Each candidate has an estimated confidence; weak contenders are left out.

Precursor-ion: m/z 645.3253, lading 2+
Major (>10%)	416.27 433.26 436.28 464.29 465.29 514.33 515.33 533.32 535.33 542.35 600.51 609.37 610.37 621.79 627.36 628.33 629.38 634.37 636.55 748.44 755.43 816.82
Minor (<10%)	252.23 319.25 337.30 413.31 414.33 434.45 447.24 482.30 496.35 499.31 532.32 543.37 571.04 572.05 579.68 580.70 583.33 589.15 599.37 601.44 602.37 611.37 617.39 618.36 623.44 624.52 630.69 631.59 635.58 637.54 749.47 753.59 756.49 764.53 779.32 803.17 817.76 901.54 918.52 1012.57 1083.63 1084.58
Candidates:
1. AGATAGLNVGSLAGM (confidence 0.85)
2. something else (confidence 0.15)
Modifications: none
Formula: C53H92N16O19S
Calculated monoisotopic mass: 1288.6445 Da
Matched intensity: 21%
Protein match: CUGBP Elav-like family member 1 (CELF1, Q92879)
Position in protein: 322-336
Precursor neutral mass: 1288.636 Da
Fragment ions: 535.33 y6; 634.37 y7 +V; 748.44 y8 +N; 918.52 y10 +GL; 542.35 b7; 755.43 b9 +NV; 1012.57 b12 +GSL; 1083.63 b13 +A; 901.54 y10-NH3; 514.33 a7; 636.55 prec-H2O++; 543.37 b7 13C; 749.47 y8 13C; 756.49 b9 13C; 1084.58 b13 13C

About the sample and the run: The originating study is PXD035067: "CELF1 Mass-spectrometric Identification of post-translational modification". Source species: Homo sapiens. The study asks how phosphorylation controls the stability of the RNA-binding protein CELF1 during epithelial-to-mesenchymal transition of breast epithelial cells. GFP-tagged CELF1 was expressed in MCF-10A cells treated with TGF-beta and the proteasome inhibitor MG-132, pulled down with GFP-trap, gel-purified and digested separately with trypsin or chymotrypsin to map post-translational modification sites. Experimental condition: strain: MCF-10A; material: cells, GFP-CELF1 immunoprecipitate gel band; genotype: overexpression of GFP-tagged wild-type CELF1; extract: chymotrypsin digest. Protease for the digest: chymotrypsin. MS/MS on Orbitrap Fusion Lumos, fragmentation by CID. The fragment scans are low resolution (about ±0.5 m/z).